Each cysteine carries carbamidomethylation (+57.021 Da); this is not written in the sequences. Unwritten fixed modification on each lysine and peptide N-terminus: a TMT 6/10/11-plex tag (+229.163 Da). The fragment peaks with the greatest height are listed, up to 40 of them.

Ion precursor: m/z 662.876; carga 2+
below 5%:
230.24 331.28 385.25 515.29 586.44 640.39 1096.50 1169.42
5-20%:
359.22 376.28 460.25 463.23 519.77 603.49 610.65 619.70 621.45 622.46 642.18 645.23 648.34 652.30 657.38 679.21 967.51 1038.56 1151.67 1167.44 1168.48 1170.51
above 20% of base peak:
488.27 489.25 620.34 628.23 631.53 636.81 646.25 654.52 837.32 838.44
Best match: EEPPQNLLR
Probability: 90%
PTMs: only the fixed ones
Matched intensity: 14%
Bonds covered: 3 of 8
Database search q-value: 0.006
Taxon: Mus musculus
Observed mass: 1323.737 Da
Order not fixed by the main ion series: P3-Q5, N6-R9
Fragment ions:
- b2, 488.27
- y7, 837.32
- b1, 359.22
- a2, 460.25
- a1, 331.28
- y4, 515.29

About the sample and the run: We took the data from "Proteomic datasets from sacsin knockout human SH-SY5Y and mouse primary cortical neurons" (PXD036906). The analysed material came from Mus musculus. Digestion: trypsin. Frag. method: CID. Fragment masses are of low resolution, good to about 0.5 m/z.